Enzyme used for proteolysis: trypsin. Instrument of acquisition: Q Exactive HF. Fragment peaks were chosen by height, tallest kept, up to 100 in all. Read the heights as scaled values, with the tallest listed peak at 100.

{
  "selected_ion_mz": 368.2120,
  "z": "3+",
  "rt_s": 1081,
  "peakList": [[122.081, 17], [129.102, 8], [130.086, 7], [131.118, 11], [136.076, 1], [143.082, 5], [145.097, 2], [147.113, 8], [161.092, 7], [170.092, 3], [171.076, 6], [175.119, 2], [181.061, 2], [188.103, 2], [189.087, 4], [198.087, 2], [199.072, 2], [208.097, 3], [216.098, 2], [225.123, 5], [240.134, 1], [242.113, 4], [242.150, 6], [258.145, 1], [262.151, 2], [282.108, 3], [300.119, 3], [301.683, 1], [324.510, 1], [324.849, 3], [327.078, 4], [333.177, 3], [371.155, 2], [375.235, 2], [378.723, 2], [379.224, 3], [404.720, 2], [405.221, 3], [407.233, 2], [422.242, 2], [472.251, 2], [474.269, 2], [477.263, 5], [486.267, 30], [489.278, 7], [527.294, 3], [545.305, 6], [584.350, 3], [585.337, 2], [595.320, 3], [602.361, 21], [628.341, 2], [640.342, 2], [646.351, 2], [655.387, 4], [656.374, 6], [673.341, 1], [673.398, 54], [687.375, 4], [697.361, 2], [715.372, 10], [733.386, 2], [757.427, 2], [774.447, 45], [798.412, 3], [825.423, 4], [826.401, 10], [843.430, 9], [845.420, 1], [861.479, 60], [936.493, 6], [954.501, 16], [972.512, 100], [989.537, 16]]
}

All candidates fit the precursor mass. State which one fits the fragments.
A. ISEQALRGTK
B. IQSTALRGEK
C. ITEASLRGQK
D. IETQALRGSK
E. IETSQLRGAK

B, that is, IQSTALRGEK. Matching the b and y ions to the spectrum gives 2 for A, 10 for B, 2 for C, 3 for D and 2 for E.

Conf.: secure
Peaks accounted for: y1-H2O = 129.102; y1-NH3 = 130.086; y1 = 147.113; internal-ST-CO = 161.092; internal-ST-H2O = 171.076; internal-QS-CO = 188.103; internal-ST = 189.087; internal-QS-H2O = 198.087; internal-QS = 216.098; b2-NH3 = 225.123; b2 = 242.150; y2-H2O = 258.145; y5++ = 301.683; y3 = 333.177; y7-H2O++ = 378.723; y8-H2O++ = 422.242; y4-NH3 = 472.251; y9-H2O++ = 486.267; y4 = 489.278; y5-H2O = 584.350; y5-NH3 = 585.337; y5 = 602.361; y6-H2O = 655.387; y6-NH3 = 656.374; y6 = 673.398; y7-NH3 = 757.427; y7 = 774.447; y8 = 861.479; y9-NH3 = 972.512; y9 = 989.537